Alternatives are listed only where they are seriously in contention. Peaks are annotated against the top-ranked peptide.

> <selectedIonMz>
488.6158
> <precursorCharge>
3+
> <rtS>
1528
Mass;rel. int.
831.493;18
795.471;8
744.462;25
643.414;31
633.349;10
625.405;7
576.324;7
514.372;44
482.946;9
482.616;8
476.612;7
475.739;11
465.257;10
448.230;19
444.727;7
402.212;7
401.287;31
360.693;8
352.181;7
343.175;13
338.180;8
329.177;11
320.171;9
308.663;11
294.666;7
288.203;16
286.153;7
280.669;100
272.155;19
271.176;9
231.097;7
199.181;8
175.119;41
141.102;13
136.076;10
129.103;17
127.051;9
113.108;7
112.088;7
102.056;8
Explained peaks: y1 = 175.12, y2 = 288.20, y3 = 401.29, y4 = 514.37, y5 = 643.41, y6 = 744.46, y7 = 831.49, b2 = 320.17, b3 = 448.23, b4 = 633.35, b5²⁺ = 360.69, b7²⁺ = 475.74, y2-NH3 = 271.18, y5-H2O = 625.41, b4-NH3²⁺ = 308.66, b5-NH3²⁺ = 352.18, b6-H2O²⁺ = 402.21, prec-H2O³⁺ = 482.62, prec-NH3³⁺ = 482.95, int(TE) = 231.10, immonium E = 102.06, immonium R-NH3 = 112.09, immonium Y = 136.08
ID: RYQK(+57.02)STELLIR - strong, 90%
Chemical formula: C64H110N20O19
Calculated monoisotopic mass: 1462.8256 Da
Share of listed intensity explained: 58%
Bonds covered: 9 of 10
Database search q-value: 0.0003
Measured neutral mass: 1462.826 Da
Residues whose order the peaks leave open: R1-Y2

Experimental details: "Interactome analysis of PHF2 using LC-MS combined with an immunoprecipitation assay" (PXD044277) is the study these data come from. The biological material was derived from Homo sapiens. Sample details: strain: HepG2; material: cells; genotype: overexpression of Flag/SBP-tagged PHF2; extract: streptavidin affinity pull-down; treatment: bait: Flag/SBP-PHF2. Protease for the digest: trypsin. The peptide ions were fragmented by HCD; the mass spectrometer was Q Exactive.